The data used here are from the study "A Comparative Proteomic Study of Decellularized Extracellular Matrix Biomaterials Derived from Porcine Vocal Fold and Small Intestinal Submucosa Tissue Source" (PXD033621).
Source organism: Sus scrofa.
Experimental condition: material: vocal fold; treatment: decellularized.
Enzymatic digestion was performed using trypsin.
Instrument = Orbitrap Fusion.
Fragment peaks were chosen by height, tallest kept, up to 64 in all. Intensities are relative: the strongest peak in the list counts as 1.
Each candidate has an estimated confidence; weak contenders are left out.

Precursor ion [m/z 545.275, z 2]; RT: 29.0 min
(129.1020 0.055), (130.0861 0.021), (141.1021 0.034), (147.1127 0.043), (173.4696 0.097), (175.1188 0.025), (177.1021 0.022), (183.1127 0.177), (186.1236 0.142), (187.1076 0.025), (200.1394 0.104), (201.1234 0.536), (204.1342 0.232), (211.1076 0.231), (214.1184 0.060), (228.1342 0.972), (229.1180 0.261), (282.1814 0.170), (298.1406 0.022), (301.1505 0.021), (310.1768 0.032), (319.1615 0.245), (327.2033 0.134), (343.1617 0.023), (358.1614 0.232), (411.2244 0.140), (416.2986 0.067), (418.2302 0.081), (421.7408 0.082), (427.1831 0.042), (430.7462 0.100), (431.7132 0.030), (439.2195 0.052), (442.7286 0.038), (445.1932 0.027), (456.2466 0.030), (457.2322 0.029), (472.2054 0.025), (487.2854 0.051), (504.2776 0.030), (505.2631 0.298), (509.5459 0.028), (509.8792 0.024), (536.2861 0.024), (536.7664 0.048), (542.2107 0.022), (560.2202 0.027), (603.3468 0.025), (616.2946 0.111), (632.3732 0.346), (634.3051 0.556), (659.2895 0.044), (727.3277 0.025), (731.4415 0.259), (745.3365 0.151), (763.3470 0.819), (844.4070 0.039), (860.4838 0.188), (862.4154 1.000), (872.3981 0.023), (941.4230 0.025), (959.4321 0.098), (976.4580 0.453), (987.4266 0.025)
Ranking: {"INVEESVDGK": 0.99}
PTMs: none; Molecular formula: C45H76N12O19; Backbone bonds with an ion: 9 of 9
Matched peaks:
147.1127 y1+
204.1342 y2+
319.1615 y3+
418.2302 y4+
505.2631 y5+
634.3051 y6+
763.3470 y7+
862.4154 y8+
431.7132 y8++
976.4580 y9+
228.1342 b2+
327.2033 b3+
456.2466 b4+
129.1020 y1-H2O+
130.0861 y1-NH3+
186.1236 y2-H2O+
187.1076 y2-NH3+
301.1505 y3-H2O+
616.2946 y6-H2O+
745.3365 y7-H2O+
844.4070 y8-H2O+
959.4321 y9-NH3+
211.1076 b2-NH3+
310.1768 b3-NH3+
439.2195 b4-NH3+
200.1394 a2+
536.7664 p-NH3++
201.1234 VE-CO internal
214.1184 NV internal
229.1180 VE internal
343.1617 NVE internal
358.1614 VEE internal
445.1932 VEES internal
472.2054 NVEE internal